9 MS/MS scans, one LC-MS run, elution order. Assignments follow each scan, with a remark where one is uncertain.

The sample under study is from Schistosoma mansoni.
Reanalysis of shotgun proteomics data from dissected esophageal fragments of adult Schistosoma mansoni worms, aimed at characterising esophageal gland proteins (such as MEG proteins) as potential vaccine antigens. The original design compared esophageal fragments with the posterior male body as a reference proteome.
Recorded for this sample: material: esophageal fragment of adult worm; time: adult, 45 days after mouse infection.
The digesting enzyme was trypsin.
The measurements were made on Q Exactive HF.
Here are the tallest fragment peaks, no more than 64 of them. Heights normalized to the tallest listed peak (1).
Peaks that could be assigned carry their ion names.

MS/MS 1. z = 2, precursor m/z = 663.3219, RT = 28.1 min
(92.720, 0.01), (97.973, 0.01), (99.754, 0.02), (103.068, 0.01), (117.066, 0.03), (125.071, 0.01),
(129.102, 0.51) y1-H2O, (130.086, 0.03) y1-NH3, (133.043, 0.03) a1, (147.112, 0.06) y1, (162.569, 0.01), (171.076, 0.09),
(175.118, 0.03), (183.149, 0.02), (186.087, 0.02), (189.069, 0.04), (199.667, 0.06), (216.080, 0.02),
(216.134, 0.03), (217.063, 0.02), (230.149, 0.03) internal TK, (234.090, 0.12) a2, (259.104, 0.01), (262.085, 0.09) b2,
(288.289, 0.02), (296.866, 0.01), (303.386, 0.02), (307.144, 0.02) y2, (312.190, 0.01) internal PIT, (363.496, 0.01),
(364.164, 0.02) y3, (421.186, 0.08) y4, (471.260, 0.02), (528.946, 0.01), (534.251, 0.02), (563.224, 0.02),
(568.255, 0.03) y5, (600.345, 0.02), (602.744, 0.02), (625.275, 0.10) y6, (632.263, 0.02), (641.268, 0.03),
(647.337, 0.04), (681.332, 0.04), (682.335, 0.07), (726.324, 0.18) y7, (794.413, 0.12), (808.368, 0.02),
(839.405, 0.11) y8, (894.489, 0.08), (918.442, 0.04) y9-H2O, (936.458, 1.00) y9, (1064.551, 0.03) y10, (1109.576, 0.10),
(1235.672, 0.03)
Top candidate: C(+57.02)TKPITGFGGC(+57.02)K
Certainty: 99%

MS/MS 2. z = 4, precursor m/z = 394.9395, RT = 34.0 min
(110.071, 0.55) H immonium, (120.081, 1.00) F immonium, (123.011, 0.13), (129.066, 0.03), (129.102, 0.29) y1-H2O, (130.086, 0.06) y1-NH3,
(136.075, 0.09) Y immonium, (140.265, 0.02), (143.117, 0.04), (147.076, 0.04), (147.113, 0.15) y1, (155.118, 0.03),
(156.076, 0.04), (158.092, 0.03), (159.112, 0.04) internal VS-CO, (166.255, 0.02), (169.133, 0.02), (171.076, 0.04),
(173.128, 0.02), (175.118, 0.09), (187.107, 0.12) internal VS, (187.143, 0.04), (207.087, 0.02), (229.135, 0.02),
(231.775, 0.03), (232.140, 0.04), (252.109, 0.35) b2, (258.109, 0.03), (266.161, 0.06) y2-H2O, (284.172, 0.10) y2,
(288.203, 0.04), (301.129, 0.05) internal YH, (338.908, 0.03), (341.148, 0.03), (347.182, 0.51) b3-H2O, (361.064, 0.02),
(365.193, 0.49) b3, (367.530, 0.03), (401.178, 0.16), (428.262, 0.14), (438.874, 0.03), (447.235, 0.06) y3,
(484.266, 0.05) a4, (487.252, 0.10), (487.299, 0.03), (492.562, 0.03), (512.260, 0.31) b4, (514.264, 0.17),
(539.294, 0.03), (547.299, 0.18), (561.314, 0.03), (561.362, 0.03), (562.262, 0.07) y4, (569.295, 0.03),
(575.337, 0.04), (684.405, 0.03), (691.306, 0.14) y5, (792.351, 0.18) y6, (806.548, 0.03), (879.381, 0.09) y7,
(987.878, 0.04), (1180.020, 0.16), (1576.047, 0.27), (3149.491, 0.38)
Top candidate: HNLFVSSTEDYHK
Certainty: 99%

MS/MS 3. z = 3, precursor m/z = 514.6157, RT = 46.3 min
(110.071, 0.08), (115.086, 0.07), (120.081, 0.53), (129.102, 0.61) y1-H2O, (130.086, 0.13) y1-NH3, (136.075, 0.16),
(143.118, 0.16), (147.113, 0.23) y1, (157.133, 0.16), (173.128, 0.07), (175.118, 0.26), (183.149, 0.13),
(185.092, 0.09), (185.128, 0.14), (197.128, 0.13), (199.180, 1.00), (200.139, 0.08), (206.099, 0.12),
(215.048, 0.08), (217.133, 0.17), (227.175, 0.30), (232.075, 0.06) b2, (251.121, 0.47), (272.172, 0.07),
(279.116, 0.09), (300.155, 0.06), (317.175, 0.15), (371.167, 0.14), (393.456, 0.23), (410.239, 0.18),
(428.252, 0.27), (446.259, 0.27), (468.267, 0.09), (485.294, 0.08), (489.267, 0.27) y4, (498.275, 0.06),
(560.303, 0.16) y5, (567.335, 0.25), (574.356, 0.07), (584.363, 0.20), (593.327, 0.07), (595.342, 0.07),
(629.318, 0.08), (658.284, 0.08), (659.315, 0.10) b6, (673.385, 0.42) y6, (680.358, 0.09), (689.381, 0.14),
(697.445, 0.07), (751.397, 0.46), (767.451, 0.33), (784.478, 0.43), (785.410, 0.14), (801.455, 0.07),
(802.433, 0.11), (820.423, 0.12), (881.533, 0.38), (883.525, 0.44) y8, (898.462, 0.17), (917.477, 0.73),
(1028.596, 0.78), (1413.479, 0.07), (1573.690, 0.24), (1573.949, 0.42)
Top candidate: AC(+57.02)ADKLPILANEVK
Certainty: 90%

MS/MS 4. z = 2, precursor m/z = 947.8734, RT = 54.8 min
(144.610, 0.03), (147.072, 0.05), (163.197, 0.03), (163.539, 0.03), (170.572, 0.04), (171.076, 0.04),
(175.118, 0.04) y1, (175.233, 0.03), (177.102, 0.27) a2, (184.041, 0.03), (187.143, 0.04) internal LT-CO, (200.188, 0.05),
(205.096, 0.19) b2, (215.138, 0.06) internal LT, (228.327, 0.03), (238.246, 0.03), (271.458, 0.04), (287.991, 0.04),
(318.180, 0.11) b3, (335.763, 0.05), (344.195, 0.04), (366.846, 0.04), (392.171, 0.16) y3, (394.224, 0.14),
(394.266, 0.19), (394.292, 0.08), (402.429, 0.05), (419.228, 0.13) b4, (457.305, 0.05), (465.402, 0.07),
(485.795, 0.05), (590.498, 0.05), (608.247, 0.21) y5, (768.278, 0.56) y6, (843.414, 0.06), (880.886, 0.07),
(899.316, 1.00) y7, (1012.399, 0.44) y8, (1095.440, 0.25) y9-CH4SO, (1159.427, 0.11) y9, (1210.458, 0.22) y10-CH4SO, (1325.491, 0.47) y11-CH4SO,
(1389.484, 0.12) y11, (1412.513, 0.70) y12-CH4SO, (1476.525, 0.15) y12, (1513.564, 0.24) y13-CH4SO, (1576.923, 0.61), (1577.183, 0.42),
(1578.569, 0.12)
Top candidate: GFLTSDDM(+15.99)IMC(+57.02)SEC(+57.02)GR
Certainty: 99%

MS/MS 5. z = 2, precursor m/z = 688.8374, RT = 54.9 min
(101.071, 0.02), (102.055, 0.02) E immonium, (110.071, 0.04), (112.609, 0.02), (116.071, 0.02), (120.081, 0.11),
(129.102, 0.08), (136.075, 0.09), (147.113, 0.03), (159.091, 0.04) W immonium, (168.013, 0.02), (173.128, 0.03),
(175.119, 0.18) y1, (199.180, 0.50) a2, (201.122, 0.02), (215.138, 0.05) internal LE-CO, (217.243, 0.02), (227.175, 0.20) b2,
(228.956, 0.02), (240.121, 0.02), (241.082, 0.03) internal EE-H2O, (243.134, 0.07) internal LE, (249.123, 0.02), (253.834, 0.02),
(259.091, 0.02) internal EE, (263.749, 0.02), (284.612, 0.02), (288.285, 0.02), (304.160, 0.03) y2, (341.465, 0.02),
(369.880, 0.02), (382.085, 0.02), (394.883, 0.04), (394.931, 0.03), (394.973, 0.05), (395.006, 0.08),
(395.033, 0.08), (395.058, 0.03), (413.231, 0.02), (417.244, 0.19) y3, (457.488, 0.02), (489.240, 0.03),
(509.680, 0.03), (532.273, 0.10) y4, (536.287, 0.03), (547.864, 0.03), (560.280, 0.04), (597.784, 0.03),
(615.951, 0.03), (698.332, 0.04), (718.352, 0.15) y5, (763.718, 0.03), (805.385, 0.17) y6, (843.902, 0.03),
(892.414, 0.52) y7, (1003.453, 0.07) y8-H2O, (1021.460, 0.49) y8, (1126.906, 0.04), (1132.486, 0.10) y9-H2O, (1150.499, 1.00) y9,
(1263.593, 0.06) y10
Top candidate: LLEESSWDLER
Certainty: 99%

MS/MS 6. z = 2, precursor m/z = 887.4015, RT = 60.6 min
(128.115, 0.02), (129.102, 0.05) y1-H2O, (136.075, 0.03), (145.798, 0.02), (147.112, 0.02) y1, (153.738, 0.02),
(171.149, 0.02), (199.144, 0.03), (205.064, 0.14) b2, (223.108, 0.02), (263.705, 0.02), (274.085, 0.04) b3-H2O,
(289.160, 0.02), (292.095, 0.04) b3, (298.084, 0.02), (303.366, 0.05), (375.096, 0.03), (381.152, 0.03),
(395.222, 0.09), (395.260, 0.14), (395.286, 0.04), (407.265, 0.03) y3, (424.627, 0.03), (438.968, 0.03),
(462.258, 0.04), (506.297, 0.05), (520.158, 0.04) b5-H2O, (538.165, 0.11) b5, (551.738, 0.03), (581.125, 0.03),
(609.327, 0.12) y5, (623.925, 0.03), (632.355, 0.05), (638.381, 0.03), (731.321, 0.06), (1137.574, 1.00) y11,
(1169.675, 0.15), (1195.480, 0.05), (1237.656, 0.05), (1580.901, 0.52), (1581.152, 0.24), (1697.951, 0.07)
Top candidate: M(+15.99)GSMDVPSTGSVSDFLK
Certainty: 90%

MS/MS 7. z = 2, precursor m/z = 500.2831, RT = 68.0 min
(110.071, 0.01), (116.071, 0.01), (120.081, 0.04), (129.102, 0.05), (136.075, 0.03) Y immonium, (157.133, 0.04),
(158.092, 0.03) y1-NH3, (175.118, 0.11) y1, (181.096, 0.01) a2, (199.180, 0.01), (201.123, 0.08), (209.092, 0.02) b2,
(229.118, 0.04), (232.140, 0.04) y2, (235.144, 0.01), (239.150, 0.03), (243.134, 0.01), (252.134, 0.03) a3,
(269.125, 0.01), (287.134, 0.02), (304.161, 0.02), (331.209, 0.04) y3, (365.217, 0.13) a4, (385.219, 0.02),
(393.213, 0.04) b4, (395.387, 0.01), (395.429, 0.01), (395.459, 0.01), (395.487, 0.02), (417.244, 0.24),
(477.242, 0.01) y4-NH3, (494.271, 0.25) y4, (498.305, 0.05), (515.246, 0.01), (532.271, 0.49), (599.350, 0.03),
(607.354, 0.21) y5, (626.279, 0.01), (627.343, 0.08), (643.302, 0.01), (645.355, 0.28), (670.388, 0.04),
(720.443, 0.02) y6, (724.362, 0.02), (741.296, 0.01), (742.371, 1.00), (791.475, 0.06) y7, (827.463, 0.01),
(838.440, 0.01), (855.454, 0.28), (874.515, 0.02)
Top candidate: (-17.03)-QPALLYVGR
Certainty: 99%
Probably co-isolated: VRELEDLLDLER (3+), giving y2 304.161, b3 385.219, y3 417.244, b4 498.305, y4 532.271, b5 627.343, y5 645.355, b6 742.371, b7 855.454

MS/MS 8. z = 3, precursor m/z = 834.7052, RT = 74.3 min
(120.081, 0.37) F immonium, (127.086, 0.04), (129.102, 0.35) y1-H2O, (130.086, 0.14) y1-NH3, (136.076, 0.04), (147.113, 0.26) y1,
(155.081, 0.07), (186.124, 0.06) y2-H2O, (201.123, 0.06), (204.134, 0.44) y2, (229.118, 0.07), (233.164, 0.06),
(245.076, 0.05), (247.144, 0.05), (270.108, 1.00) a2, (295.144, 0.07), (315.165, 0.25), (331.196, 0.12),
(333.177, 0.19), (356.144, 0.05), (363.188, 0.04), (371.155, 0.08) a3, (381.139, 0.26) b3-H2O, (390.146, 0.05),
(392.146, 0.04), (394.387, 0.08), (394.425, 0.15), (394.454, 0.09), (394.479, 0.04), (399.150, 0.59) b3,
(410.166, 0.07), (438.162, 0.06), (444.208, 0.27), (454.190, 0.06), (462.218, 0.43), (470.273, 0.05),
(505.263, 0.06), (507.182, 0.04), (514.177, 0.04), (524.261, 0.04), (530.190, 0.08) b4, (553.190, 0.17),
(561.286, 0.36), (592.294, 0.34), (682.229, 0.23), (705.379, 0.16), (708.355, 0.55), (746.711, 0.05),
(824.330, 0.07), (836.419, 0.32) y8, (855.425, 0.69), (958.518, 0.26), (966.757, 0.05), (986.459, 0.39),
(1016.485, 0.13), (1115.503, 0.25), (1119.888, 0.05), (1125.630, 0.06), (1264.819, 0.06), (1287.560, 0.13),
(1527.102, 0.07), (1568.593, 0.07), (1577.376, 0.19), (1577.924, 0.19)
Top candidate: C(+57.02)HTMSESHHRQM(+15.99)KLFAEDGGK
Certainty: 80%
Close rivals: C(+57.02)HTM(+15.99)SESHHRQMKLFAEDGGK (5%)

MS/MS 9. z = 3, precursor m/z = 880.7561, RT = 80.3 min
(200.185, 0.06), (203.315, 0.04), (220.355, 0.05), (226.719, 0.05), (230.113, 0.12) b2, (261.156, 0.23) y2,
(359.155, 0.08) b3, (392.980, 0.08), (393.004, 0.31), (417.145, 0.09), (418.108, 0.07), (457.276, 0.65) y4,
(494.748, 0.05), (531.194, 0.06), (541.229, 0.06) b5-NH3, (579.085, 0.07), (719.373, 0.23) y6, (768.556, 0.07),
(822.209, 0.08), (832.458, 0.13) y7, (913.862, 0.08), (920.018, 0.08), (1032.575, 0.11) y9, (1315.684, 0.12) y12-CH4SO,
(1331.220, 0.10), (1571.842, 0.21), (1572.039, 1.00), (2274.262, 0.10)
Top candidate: TQEAQSGPLWYAM(+15.99)ESLIFDPVNK
Certainty: 90%